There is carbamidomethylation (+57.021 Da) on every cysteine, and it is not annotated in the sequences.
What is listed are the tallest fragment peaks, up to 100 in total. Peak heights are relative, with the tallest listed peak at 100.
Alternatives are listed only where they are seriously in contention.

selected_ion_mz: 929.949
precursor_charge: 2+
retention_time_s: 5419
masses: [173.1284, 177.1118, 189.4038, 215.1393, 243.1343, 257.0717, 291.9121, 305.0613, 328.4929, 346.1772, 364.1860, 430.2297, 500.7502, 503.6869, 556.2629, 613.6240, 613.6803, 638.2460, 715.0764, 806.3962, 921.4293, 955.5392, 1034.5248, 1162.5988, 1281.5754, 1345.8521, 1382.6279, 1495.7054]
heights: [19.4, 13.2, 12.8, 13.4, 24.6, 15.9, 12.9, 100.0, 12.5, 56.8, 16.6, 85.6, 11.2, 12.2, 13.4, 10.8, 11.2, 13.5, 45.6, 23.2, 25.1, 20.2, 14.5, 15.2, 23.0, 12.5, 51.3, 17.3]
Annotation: 430.2297 y4, 806.3962 y7 +FTQ, 921.4293 y8 +D, 1281.5754 y11 +SCL, 1382.6279 y12 +T, 1495.7054 y13 +I, 364.1860 b3 +YSI, 346.1772 b3-H2O, 215.1393 internal IT
Proposed peptide: YSIITSCLDFTQPADK
ID confidence: 90%
Lower-ranked matches: -
Formula: C82H127N19O28S
Calculated mass: 1857.8819 Da
Explained intensity: 44%
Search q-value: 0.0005
Protein's organism: Mus musculus
Neutral mass: 1857.883 Da
Termini: one end was not made by the enzyme
Stretches of unproven order: Y1-I3, S6-L8, F10-Q12, P13-K16

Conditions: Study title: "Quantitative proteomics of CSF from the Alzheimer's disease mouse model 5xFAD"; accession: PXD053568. In terms of species, the sample is from Mus musculus. Sample conditions: material: cerebrospinal fluid. Protease for the digest: trypsin. For these measurements the instrument was Q Exactive HF and fragmentation was done by HCD.